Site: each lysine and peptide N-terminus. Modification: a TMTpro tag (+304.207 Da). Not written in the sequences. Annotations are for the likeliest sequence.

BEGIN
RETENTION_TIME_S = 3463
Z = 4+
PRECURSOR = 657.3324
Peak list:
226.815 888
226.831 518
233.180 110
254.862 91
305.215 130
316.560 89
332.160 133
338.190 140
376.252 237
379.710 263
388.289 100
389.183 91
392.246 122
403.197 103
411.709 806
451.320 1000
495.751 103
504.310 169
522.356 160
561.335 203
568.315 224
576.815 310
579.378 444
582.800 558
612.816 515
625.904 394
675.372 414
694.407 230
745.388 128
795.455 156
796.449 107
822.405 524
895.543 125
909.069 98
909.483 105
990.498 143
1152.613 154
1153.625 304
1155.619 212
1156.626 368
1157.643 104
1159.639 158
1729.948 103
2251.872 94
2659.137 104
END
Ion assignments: 451.32 -> y1 +K, 522.36 -> y2 +A, 579.38 -> y3 +G, 694.41 -> y4 +D, 795.46 -> y5 +T, 1152.61 -> y8 +PPY, 576.82 -> y8++, 376.25 -> b1 +A, 504.31 -> b2 +Q, 561.34 -> b3 +G, 675.37 -> b4 +N, 822.41 -> b5 +M(ox), 990.50 -> b7 +PA, 332.16 -> int. PAY, 389.18 -> int. PAYG, 305.22 -> whole tag
Possible sequences:
1) AQGNM(ox)PAYGYTPPYTDGAK (prob. 99%)
PTMs: oxidation on M5
Calculated mass: 2625.3030 Da
Cleavages seen: 12 of 18
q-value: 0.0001
Precursor neutral mass: 2625.300 Da

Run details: Proteolysis: trypsin. Mass spectrometer used: Orbitrap Fusion Lumos.